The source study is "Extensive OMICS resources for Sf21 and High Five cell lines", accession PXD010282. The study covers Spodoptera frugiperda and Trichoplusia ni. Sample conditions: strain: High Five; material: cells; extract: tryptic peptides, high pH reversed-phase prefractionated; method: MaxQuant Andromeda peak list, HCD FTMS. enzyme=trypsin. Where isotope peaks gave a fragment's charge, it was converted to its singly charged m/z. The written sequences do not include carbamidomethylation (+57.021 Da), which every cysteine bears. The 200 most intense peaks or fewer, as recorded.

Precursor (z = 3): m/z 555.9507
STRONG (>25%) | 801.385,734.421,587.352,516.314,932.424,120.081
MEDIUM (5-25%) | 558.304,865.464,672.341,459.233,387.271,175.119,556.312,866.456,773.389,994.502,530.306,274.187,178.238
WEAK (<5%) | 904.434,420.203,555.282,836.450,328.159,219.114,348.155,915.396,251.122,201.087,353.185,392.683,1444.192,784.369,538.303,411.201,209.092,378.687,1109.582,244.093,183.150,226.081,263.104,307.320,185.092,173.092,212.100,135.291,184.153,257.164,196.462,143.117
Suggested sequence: SRTNVNEMFAEIVR
Assignment confidence: very strong
Competing matches: nothing close
Modifications: none
Calculated mass: 1664.8304 Da
Precursor error: -0.1 ppm
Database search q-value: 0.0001
Measured neutral mass: 1664.830 Da
Marked peaks:
120.081  imm. F
173.092  internal AE-CO
175.119  y_1
201.087  internal AE
219.114  internal FA
226.081  internal NE-H2O
244.093  internal NE
257.164  y_2-NH3
274.187  y_2
328.159  b_3-NH3
348.155  internal FAE
387.271  y_3
392.683  b_7-NH3^2
459.233  b_4
516.314  y_4
530.306  a_5
558.304  b_5
587.352  y_5
672.341  b_6
734.421  y_6
773.389  a_7
784.369  b_7-NH3
801.385  b_7
865.464  y_7
904.434  a_8
915.396  b_8-NH3
932.424  b_8
994.502  y_8